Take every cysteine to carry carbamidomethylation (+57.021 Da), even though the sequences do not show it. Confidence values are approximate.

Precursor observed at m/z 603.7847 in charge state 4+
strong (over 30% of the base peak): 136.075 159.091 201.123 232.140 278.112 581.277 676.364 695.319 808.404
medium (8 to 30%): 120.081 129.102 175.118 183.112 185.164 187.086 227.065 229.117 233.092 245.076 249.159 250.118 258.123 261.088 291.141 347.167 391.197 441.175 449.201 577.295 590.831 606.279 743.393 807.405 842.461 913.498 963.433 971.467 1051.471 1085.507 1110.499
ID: KVFSDVMEDLYNYINPHN[Deamidated]GR, probability 99%
PTMs: deamidation on N18 | Monoisotopic mass: 2411.1216 Da | Precursor error: -4.9 ppm | Intensity explained: 75% | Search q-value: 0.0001 | Protein: Ribonucleoside-diphosphate reductase large subunit (Rrm1, P07742) | Residues: 92-111 | Neutral mass: 2411.110 Da | Residues whose order the peaks leave open: K1-D5, E8-D9, L10-Y11, P16-H17
Peak labels:
  175.118 y1
  232.140 y2
  347.167 y3
  581.277 y5
  291.141 y5++
  695.319 y6
  808.404 y7
  971.467 y8
  1085.507 y9
  577.295 b5
  676.364 b6
  807.405 b7
  1051.471 b9
  1110.499 b19-H2O++
  201.123 int(DL-CO)
  227.065 int(ED-H2O)
  229.117 int(DL)
  245.076 int(ED)
  250.118 int(YN-CO)
  261.088 int(ME)
  278.112 int(YN)
  391.197 int(LYN)
  441.175 int(YNY)
  449.201 int(VFSD)
  120.081 imm. F
  136.075 imm. Y

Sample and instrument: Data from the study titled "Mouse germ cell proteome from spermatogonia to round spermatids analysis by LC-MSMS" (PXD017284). The sample is from Mus musculus. Conditions of this sample: material: male germ cells; fraction: fraction 4. The digest was prepared with trypsin. The instrument in this experiment was Q Exactive HF; ions were fragmented by HCD.